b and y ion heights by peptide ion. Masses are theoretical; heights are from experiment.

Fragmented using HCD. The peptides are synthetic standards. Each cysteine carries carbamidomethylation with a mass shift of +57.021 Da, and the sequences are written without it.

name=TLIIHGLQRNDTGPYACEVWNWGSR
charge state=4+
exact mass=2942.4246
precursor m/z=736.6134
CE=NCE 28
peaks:
(175.119 | 5) = y1
(215.139 | 7) = b2
(262.151 | 5) = y2
(310.151 | 2) = y5++
(319.172 | 21) = y3
(328.223 | 10) = b3
(403.191 | 6) = y6++
(441.307 | 2) = b4
(452.725 | 2) = y7++
(505.252 | 27) = y4
(578.366 | 7) = b5
(584.313 | 4) = b16+++
(597.261 | 2) = y9++
(619.295 | 54) = y5
(631.354 | 3) = b11++
(635.388 | 2) = b6
(681.878 | 3) = b12++
(710.389 | 41) = b13++
(758.915 | 6) = b14++
(775.720 | 3) = b20+++
(789.363 | 4) = y20+++
(805.374 | 100) = y6
(840.447 | 55) = b15++
(875.965 | 52) = b16++
(904.442 | 27) = y7
(955.981 | 19) = b17++
(1020.502 | 52) = b18++
(1032.631 | 2) = b9
(1033.485 | 16) = y8
(1070.036 | 23) = b19++
(1193.516 | 4) = y9
(1220.097 | 3) = b21++
(1261.701 | 3) = b11
(1362.749 | 2) = b12
(1419.770 | 2) = b13
//

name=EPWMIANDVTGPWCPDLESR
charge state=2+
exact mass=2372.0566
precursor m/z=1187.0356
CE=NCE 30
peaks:
(175.119 | 10) = y1
(227.103 | 2) = b2
(262.151 | 31) = y2
(391.194 | 15) = y3
(413.182 | 27) = b3
(504.278 | 48) = y4
(544.222 | 29) = b4
(657.307 | 18) = b5
(716.357 | 100) = y6
(728.344 | 10) = b6
(876.388 | 32) = y7
(957.413 | 6) = b8
(1056.482 | 6) = b9
(1062.467 | 5) = y8
(1159.520 | 50) = y9
(1216.542 | 76) = y10
(1317.589 | 73) = y11
(1416.658 | 26) = y12
(1531.685 | 13) = y13
(1645.728 | 21) = y14
(1716.765 | 31) = y15
(1829.849 | 6) = y16
//

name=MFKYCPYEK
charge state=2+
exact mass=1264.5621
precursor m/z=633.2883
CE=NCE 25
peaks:
(147.113 | 24) = y1
(276.155 | 9) = y2
(279.116 | 22) = b2
(407.211 | 11) = b3
(494.234 | 91) = y7++
(536.271 | 32) = y4
(567.768 | 54) = y8++
(570.274 | 31) = b4
(696.302 | 47) = y5
(730.305 | 17) = b5
(859.365 | 100) = y6
(987.460 | 66) = y7
(990.421 | 6) = b7
(1119.464 | 17) = b8
(1134.529 | 23) = y8
//

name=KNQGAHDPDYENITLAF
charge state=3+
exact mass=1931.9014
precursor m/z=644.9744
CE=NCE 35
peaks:
(166.086 | 100) = y1
(237.123 | 45) = y2
(243.145 | 3) = b2
(318.664 | 2) = b6++
(350.207 | 2) = y3
(371.204 | 2) = b3
(376.178 | 10) = b7++
(482.218 | 17) = b9++
(499.262 | 3) = b5
(563.749 | 21) = b10++
(628.271 | 38) = b11++
(636.321 | 6) = b6
(685.292 | 84) = b12++
(741.834 | 18) = b13++
(751.348 | 18) = b7
(753.349 | 3) = y13++
(792.358 | 9) = b14++
(848.900 | 2) = b15++
(963.428 | 4) = b9
(1126.491 | 3) = b10
(1255.534 | 2) = b11
(1369.577 | 1) = b12
//

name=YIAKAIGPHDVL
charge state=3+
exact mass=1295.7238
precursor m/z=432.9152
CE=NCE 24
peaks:
(132.102 | 80) = y1
(231.170 | 15) = y2
(277.155 | 19) = b2
(411.229 | 4) = y8++
(475.277 | 12) = y9++
(476.287 | 11) = b4
(483.256 | 4) = y4
(510.795 | 100) = y10++
(533.788 | 86) = b10++
(547.324 | 4) = b5
(567.338 | 49) = y11++
(580.309 | 8) = y5
(583.322 | 43) = b11++
(637.330 | 21) = y6
(660.408 | 6) = b6
(750.414 | 8) = y7
(821.452 | 20) = y8
//

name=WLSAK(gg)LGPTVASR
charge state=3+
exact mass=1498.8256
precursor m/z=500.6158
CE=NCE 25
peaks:
(175.119 | 3) = y1
(262.151 | 7) = y2
(300.171 | 38) = b2
(315.682 | 62) = y6++
(333.188 | 29) = y3
(344.193 | 18) = y7++
(387.203 | 7) = b3
(400.735 | 3) = y8++
(407.235 | 2) = b6++
(432.257 | 26) = y4
(435.745 | 5) = b7++
(458.240 | 4) = b4
(521.804 | 31) = y9++
(533.304 | 28) = y5
(557.322 | 14) = y10++
(600.838 | 100) = y11++
(630.357 | 72) = y6
(657.380 | 33) = y12++
(687.378 | 97) = y7
(700.378 | 7) = b5
(800.462 | 45) = y8
(813.462 | 9) = b6
(870.483 | 14) = b7
//

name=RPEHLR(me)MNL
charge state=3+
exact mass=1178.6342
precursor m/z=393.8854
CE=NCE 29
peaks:
(132.102 | 15) = y1
(246.145 | 2) = y2
(254.161 | 28) = b2
(260.635 | 19) = b4++
(317.177 | 1) = b5++
(383.204 | 41) = b3
(399.226 | 7) = y6++
(402.235 | 18) = b6++
(467.756 | 8) = b7++
(512.274 | 2) = y8++
(520.263 | 27) = b4
(524.777 | 100) = b8++
(547.302 | 28) = y4
(633.347 | 2) = b5
(660.386 | 37) = y5
(797.445 | 2) = y6
//